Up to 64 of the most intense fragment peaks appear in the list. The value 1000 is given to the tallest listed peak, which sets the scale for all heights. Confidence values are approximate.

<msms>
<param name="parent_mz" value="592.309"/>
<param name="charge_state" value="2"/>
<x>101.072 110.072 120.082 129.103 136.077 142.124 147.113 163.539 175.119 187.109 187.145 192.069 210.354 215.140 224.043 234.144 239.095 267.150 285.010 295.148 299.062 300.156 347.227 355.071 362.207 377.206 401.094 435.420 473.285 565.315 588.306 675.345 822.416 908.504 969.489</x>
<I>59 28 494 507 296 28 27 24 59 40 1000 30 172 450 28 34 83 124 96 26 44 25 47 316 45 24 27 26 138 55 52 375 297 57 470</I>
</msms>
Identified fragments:
175.119 y1
473.285 y4
588.306 y5
675.345 y6
822.416 y7
969.489 y8
215.140 b2
362.207 b3
187.145 a2
267.150 int(FF-CO)
295.148 int(FF)
101.072 imm Q
120.082 imm F
Peptide call: TLFFSDVQAR 0.99
Chemical formula: C54H82N14O16

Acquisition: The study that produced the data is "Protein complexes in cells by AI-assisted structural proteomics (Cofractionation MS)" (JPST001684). Taxon: Bacillus subtilis subsp. subtilis str. 168. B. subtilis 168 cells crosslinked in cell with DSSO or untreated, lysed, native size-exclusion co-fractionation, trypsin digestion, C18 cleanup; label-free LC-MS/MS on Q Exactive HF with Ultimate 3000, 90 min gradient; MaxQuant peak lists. Protein digestion was performed with trypsin.